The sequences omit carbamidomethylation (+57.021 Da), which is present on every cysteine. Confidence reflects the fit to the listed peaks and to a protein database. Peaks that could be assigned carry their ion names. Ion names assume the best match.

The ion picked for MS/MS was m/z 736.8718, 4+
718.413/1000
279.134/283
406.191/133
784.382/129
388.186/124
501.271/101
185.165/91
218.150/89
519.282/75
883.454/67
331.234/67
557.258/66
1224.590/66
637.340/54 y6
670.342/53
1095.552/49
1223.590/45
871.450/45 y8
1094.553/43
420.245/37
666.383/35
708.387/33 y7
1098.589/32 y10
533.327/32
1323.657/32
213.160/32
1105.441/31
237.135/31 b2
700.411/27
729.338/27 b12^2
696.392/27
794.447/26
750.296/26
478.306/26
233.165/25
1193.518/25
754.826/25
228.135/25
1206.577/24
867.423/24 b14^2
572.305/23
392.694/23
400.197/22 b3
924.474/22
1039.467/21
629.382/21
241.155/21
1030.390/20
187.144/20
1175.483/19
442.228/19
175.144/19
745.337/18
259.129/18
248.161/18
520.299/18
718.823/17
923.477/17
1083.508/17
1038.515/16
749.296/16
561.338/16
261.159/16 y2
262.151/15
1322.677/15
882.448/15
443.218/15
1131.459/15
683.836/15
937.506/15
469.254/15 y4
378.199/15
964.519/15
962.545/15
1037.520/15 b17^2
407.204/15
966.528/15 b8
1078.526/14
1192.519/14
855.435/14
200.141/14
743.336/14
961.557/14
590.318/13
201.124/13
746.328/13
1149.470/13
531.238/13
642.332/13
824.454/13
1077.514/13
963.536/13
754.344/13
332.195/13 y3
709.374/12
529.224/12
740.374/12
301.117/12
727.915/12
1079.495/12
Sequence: VHYPKLEVSEDCLYLNIYAPAHANK
Reliability: 0.90
Calculated mass: 2943.4589 Da
Error: -0.3 ppm
Bonds covered: 12 of 24
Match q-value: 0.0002
Measured neutral mass: 2943.458 Da
Residues whose order the peaks leave open: V1-H2, P4-V8, S9-C12, L13-Y14, N16-I17, P20-A21, N24-K25

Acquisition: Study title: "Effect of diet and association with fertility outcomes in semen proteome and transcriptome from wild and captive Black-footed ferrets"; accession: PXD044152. organism=Mustela nigripes. Sample conditions: material: semen (pooled by diet group); method: C18 nanoLC 60 min, Orbitrap Exploris 480, data-dependent acquisition. The digestion used trypsin.